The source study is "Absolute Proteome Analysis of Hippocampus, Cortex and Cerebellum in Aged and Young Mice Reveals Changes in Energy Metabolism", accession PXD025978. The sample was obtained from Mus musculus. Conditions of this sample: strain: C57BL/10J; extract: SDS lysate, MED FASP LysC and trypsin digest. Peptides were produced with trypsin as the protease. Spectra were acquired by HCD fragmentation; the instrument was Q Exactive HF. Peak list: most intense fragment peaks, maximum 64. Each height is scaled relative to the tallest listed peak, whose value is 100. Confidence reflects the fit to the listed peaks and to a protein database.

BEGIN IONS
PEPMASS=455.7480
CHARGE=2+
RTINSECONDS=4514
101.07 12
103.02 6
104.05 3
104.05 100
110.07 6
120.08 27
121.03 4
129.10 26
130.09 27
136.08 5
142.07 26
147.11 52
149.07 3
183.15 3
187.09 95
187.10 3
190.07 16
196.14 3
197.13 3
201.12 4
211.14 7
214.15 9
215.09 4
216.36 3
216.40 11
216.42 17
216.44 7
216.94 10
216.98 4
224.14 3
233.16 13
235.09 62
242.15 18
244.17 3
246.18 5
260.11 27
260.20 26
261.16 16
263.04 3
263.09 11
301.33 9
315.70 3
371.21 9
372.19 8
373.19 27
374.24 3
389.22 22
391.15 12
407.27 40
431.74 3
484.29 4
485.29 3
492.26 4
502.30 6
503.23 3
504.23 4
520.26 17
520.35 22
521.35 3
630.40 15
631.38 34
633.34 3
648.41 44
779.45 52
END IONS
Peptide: MMQIFIK (confidence 99%)
Molecular formula: C42H71N9O9S2
Calculated mass: 909.4816 Da
Precursor error: -0.2 ppm
Matched intensity: 68%
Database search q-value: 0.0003
Fragment annotation: 147.11: y(1), 260.20: y(2), 407.27: y(3), 520.35: y(4), 648.41: y(5), 779.45: y(6), 263.09: b(2), 391.15: b(3), 504.23: b(4), 129.10: y(1)-H2O, 130.09: y(1)-NH3, 631.38: y(5)-NH3, 235.09: a(2), 214.15: int(QI-CO), 233.16: int(IF-CO), 242.15: int(QI), 260.11: int(MQ), 261.16: int(IF), 373.19: int(MQI), 374.24: int(IFI), 389.22: int(QIF), 502.30: int(QIFI), 520.26: int(MQIF), 101.07: Imm-Q, 104.05: Imm-M, 120.08: Imm-F